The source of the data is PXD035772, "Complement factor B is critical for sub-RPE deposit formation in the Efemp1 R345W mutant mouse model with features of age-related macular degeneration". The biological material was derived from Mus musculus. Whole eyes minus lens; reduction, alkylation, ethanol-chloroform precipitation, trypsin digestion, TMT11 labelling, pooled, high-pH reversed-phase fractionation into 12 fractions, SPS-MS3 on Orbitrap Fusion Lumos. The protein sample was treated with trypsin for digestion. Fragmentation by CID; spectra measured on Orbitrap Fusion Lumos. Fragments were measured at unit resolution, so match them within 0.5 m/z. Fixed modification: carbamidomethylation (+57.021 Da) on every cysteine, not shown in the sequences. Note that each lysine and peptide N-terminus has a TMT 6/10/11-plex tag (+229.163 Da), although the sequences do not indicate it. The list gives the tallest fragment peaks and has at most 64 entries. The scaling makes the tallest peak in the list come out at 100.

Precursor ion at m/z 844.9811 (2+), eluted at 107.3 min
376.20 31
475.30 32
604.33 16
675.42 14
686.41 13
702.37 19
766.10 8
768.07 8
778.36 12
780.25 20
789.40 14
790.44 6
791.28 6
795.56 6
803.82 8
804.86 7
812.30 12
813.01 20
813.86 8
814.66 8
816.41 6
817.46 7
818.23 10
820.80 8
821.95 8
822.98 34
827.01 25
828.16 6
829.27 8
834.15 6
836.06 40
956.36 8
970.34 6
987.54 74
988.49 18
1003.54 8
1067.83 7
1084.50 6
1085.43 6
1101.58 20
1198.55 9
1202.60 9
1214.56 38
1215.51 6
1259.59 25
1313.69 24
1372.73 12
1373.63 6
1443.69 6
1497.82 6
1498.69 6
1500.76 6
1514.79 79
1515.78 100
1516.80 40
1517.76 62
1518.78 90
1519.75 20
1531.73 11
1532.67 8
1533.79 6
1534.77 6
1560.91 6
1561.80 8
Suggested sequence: unidentified
Precursor neutral mass: 1687.948 Da